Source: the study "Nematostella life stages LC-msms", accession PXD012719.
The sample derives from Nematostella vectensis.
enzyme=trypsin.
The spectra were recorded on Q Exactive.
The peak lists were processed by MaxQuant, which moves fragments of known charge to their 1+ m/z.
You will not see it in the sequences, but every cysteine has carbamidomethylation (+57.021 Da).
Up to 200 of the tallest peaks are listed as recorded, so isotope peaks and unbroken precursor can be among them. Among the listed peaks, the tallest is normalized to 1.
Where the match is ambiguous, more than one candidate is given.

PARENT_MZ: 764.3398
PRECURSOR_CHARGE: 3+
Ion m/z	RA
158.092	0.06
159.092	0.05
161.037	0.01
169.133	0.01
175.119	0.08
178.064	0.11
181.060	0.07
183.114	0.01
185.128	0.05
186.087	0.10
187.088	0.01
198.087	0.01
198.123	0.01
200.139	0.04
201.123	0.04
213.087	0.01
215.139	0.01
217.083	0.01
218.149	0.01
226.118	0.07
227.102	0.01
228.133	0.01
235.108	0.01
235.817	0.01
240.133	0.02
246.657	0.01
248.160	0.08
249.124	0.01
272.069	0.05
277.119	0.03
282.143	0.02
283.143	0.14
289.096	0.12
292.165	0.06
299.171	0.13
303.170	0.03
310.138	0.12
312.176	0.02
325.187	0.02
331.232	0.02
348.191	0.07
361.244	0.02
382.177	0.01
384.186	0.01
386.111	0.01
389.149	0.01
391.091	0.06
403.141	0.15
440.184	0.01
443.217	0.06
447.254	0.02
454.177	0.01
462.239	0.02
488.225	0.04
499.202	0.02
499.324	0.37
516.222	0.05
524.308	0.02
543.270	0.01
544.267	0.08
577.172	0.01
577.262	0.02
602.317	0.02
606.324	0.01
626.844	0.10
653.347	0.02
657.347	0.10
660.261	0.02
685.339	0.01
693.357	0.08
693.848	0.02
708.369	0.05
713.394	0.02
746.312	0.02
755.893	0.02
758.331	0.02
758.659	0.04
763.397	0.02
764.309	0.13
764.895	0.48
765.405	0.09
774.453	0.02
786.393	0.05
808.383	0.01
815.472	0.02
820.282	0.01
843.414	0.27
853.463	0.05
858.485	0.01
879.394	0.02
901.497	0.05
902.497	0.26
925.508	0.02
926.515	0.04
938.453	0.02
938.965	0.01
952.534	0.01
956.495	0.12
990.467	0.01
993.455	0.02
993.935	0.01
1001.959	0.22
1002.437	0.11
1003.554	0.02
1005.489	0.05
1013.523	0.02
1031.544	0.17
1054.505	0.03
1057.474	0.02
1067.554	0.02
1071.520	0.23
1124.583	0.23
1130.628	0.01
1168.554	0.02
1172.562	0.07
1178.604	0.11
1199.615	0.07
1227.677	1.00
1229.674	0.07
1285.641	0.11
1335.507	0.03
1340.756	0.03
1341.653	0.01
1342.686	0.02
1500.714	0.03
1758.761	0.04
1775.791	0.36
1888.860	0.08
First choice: CQNICDDWKDLGELTMHR [0.99]
Mods: only the fixed ones
Chemical formula: C94H147N29O32S3
Theoretical neutral mass: 2289.9929 Da
Mass error: +2.0 ppm
Matched intensity: 33%
Bonds covered: 16 of 17
Observed mass: 2289.998 Da
Residues whose order the peaks leave open: C1-Q2
Identified fragments: 175.119 y1 | 312.176 y2 | 443.217 y3 | 544.267 y4 | 657.347 y5 | 786.393 y6 | 843.414 y7 | 956.495 y8 | 1071.520 y9 | 1199.615 y10 | 693.357 y11²⁺ | 1500.714 y12 | 808.383 y13²⁺ | 1775.791 y14 | 1888.860 y15 | 1001.959 y16²⁺ | 289.096 b2 | 403.141 b3 | 516.222 b4 | 1335.507 b10 | 158.092 y1-NH3 | 1054.505 y9-NH3 | 1758.761 y14-NH3 | 879.394 y14-H2O²⁺ | 993.455 y16-NH3²⁺ | 1057.474 y17-NH3²⁺ | 272.069 b2-NH3 | 386.111 b3-NH3 | 499.202 b4-NH3 | 488.225 a4 | 758.331 precursor-H2O³⁺ | 758.659 precursor-NH3³⁺ | 389.149 internal-ICD | 391.091 internal-CDD | 577.172 internal-CDDW | 159.092 immonium W